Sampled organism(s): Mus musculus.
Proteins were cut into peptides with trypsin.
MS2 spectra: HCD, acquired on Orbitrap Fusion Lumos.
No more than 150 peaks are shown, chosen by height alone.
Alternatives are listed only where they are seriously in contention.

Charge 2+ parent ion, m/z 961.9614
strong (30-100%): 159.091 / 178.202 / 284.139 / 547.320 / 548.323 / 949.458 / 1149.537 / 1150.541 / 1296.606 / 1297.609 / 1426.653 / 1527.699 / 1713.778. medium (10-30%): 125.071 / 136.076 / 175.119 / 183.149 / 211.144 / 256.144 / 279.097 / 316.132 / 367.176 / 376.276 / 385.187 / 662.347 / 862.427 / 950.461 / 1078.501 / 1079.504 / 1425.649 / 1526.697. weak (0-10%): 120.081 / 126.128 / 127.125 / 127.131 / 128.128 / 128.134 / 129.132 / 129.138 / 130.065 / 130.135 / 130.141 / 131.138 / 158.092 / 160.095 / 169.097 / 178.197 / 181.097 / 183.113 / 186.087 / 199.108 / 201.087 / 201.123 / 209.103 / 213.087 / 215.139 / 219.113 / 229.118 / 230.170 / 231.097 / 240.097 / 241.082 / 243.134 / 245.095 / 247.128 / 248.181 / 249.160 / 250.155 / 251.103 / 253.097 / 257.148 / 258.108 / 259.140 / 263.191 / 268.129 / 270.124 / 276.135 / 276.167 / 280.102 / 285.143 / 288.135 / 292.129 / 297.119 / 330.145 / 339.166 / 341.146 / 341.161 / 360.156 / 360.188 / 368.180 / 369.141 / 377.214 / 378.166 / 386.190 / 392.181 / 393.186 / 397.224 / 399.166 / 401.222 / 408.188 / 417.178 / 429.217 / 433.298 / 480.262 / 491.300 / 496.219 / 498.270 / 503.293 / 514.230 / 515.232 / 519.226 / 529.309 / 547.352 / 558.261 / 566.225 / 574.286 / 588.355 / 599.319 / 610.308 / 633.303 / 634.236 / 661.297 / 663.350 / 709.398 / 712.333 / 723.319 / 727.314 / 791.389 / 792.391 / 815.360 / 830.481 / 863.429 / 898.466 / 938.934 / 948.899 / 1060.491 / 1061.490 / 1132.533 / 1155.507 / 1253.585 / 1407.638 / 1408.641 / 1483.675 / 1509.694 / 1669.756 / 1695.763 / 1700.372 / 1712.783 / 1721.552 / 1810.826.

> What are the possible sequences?
LPWTEFAESAEDGLTTR (prob. 99%)

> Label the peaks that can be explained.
{"175.119": "y(1)", "276.167": "y(2)", "377.214": "y(3)", "547.320": "y(5)", "662.347": "y(6)", "791.389": "y(7)", "862.427": "y(8)", "949.458": "y(9)", "1078.501": "y(10)", "1149.537": "y(11)", "1296.606": "y(12)", "1425.649": "y(13)", "1526.697": "y(14)", "1712.783": "y(15)", "211.144": "b(2)", "397.224": "b(3)", "498.270": "b(4)", "1061.490": "b(9)", "1132.533": "b(10)", "158.092": "y(1)-NH3", "259.140": "y(2)-NH3", "360.188": "y(3)-NH3", "529.309": "y(5)-H2O", "1060.491": "y(10)-H2O", "1407.638": "y(13)-H2O", "1695.763": "y(15)-NH3", "480.262": "b(4)-H2O", "183.149": "a(2)", "360.156": "internal TEF-H2O", "367.176": "internal PWT-H2O", "378.166": "internal TEF", "385.187": "internal PWT", "399.166": "internal WTE-H2O", "417.178": "internal WTE", "514.230": "internal PWTE", "661.297": "internal PWTEF", "120.081": "imm(F)", "159.091": "imm(W)", "126.128": "reporter ion", "127.125": "reporter ion", "127.131": "reporter ion", "128.128": "reporter ion", "128.134": "reporter ion", "129.132": "reporter ion", "129.138": "reporter ion", "130.135": "reporter ion", "130.141": "reporter ion", "131.138": "reporter ion", "160.095": "imm(W) M+1", "368.180": "internal PWT-H2O M+1", "386.190": "internal PWT M+1", "515.232": "internal PWTE M+1", "548.323": "y(5) M+1", "663.350": "y(6) M+1", "792.391": "y(7) M+1", "863.429": "y(8) M+1", "950.461": "y(9) M+1", "1079.504": "y(10) M+1", "1150.541": "y(11) M+1", "1297.609": "y(12) M+1"}

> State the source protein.
Beta-ureidopropionase (Upb1, Q8VC97), residues 133 to 149.

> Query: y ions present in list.
y1, y2, y3, y5, y6, y7, y8, y9, y10, y11, y12, y13, y14 and y15.